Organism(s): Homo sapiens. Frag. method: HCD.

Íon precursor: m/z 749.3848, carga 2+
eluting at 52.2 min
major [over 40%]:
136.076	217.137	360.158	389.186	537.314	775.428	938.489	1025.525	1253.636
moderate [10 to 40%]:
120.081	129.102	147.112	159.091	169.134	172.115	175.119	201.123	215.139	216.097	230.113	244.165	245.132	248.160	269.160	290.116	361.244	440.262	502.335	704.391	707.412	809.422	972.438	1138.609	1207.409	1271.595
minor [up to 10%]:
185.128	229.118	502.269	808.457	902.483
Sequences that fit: {"MIDLSYASDTLIR": "high"}
PTMs: none
Calculated monoisotopic mass: 1496.7545 Da
Matched intensity: 56%
Species: Homo sapiens
Neutral mass: 1496.755 Da
Residues the ladder does not order: M1-I2, S8-D9, T10-I12
Assigned peaks:
mz,ion
136.076,Imm-Y
175.119,y1
201.123,LS internal
215.139,TL internal
217.137,a2
229.118,ID internal
245.132,b2
360.158,b3
502.335,y4
704.391,y6
775.428,y7
938.489,y8
1025.525,y9
1138.609,y10
1253.636,y11